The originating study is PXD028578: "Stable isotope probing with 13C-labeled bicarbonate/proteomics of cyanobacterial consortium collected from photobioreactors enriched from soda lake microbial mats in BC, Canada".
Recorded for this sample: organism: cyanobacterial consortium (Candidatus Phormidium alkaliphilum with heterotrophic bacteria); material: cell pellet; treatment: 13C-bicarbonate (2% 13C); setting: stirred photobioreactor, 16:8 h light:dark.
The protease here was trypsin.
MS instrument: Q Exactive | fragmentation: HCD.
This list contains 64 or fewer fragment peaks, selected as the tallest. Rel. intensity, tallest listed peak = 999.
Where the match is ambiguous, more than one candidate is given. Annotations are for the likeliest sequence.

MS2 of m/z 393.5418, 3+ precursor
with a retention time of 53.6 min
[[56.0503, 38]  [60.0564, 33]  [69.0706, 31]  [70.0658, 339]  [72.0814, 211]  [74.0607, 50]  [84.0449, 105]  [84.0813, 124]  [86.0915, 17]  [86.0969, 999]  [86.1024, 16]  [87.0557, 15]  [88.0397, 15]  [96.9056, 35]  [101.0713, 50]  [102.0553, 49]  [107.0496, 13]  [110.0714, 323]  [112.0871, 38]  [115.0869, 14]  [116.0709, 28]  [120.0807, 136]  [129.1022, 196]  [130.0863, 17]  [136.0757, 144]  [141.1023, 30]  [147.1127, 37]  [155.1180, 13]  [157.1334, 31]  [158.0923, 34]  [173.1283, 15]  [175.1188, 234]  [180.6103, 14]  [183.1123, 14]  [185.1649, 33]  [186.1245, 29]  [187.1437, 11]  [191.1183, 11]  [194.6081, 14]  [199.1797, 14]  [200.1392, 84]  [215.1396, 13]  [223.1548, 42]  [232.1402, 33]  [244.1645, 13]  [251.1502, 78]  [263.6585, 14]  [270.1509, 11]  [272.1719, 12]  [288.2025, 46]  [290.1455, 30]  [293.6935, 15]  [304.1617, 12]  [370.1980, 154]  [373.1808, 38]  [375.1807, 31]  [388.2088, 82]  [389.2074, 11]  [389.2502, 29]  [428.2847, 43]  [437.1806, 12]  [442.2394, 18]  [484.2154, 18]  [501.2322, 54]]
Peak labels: 84.0449 -> imm(Q-17) | 86.0969 -> imm(L/I) | 88.0397 -> imm(D) | 101.0713 -> imm(Q) | 110.0714 -> imm(H) | 112.0871 -> imm(R-17) | 158.0923 -> y1-17 | 175.1188 -> y1 | 194.6081 -> b3^2 | 223.1548 -> a2 | 251.1502 -> b2 | 290.1455 -> y2 | 370.1980 -> b3-18 | 373.1808 -> y3-64 | 388.2088 -> b3 | 437.1806 -> y3
Assignment: HIHLIQM[Oxidation]DR [good]
Mods: oxidation on M7; Chemical formula: C50H83N17O14S; Calculated monoisotopic mass: 1177.6026 Da; Share of listed intensity explained: 50%; Cleavages seen: 5 of 8; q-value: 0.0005; Order not fixed by the main ion series: H1-I2, L4-Q6